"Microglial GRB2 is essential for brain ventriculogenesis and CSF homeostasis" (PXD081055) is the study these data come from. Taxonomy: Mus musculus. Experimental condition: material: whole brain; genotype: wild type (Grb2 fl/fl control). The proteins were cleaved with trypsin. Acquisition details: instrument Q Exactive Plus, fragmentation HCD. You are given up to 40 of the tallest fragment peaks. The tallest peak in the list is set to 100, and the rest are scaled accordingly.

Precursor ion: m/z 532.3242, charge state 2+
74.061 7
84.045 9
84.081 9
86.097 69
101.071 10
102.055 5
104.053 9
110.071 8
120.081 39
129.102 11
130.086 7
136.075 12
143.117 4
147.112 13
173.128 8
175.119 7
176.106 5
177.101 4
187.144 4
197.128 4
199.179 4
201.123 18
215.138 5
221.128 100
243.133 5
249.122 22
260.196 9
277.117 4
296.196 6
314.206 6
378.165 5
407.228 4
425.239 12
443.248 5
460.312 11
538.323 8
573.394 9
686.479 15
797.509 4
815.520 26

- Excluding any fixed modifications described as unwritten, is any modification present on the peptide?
  No, none to report.

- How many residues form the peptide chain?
  9 residues in total.

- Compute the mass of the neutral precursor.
  The m/z less the proton mass (1.00728), all multiplied by 2, is 1062.634 Da.

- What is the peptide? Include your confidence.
  TFELISIIK (prob. 0.99)

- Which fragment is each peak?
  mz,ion
147.112,y1
260.196,y2
460.312,y4
573.394,y5
686.479,y6
815.520,y7
249.122,b2
378.165,b3
129.102,y1-18
130.086,y1-17
797.509,y7-18
74.061,a1
221.128,a2
173.128,internal IS-28
201.123,internal IS
215.138,internal EL-28
243.133,internal EL
277.117,internal FE
296.196,internal LIS-18
314.206,internal LIS
443.248,internal ELIS
84.045,immonium E-18
84.081,immonium K-17
86.097,immonium L/I
102.055,immonium E
120.081,immonium F

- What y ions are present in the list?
  y1, y2, y4, y5, y6 and y7.

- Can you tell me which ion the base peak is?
  The peak at m/z 221.128 is assigned to a2, which represents the first 2 residues (TF), charge 1+, minus CO.

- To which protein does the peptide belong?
  Receptor-type tyrosine-protein phosphatase zeta (Ptprz1, B9EKR1), residues 2198 to 2206 (not unique: other genes encoding it, 1).